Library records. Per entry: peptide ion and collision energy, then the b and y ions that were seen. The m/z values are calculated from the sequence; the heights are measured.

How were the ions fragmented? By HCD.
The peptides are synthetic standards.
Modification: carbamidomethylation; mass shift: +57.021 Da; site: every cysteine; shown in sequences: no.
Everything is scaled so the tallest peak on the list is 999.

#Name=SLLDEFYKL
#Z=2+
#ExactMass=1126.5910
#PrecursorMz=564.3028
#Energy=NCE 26
ion 132.10: 50 "y1"
ion 201.12: 480 "b2"
ion 260.20: 140 "y2"
ion 314.21: 60 "b3"
ion 423.26: 60 "y3"
ion 429.23: 30 "b4"
ion 464.24: 70 "y7²⁺"
ion 520.79: 20 "y8²⁺"
ion 558.28: 20 "b5"
ion 570.33: 80 "y4"
ion 699.37: 130 "y5"
ion 705.35: 30 "b6"
ion 814.40: 450 "y6"
ion 868.41: 30 "b7"
ion 927.48: 999 "y7"
ion 1040.57: 20 "y8"

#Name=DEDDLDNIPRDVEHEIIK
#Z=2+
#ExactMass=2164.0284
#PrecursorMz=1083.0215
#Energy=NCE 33
ion 147.11: 50 "y1"
ion 245.08: 40 "b2"
ion 260.20: 90 "y2"
ion 373.28: 100 "y3"
ion 475.13: 90 "b4"
ion 502.32: 70 "y4"
ion 588.21: 50 "b5"
ion 639.38: 90 "y5"
ion 703.24: 50 "b6"
ion 731.90: 200 "y12²⁺"
ion 789.42: 10 "y13²⁺"
ion 817.28: 60 "b7"
ion 832.36: 290 "b14²⁺"
ion 845.96: 130 "y14²⁺"
ion 896.88: 999 "b15²⁺"
ion 903.47: 120 "y15²⁺"
ion 930.37: 80 "b8"
ion 953.43: 450 "b16²⁺"
ion 960.99: 40 "y16²⁺"
ion 1009.97: 160 "b17²⁺"
ion 1025.51: 110 "y17²⁺"
ion 1235.67: 140 "y10"
ion 1298.55: 80 "b11"
ion 1348.76: 20 "y11"
ion 1397.62: 20 "b12"
ion 1462.80: 10 "y12"
ion 1526.66: 130 "b13"

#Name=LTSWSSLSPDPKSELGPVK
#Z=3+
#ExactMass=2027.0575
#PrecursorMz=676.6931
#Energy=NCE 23
ion 147.11: 460 "y1"
ion 215.14: 320 "b2"
ion 302.17: 10 "b3"
ion 477.78: 330 "y9²⁺"
ion 488.25: 150 "b4"
ion 513.34: 50 "y5"
ion 583.82: 60 "y11²⁺"
ion 627.34: 150 "y12²⁺"
ion 683.88: 170 "y13²⁺"
ion 727.40: 260 "y14²⁺"
ion 729.41: 20 "y7"
ion 758.37: 40 "b14²⁺"
ion 770.91: 939 "y15²⁺"
ion 862.43: 10 "b8"
ion 863.95: 769 "y16²⁺"
ion 891.95: 180 "b17²⁺"
ion 907.47: 999 "y17²⁺"
ion 954.56: 40 "y9"
ion 957.99: 210 "y18²⁺"
ion 1074.51: 30 "b10"
ion 1166.64: 20 "y11"
ion 1253.67: 10 "y12"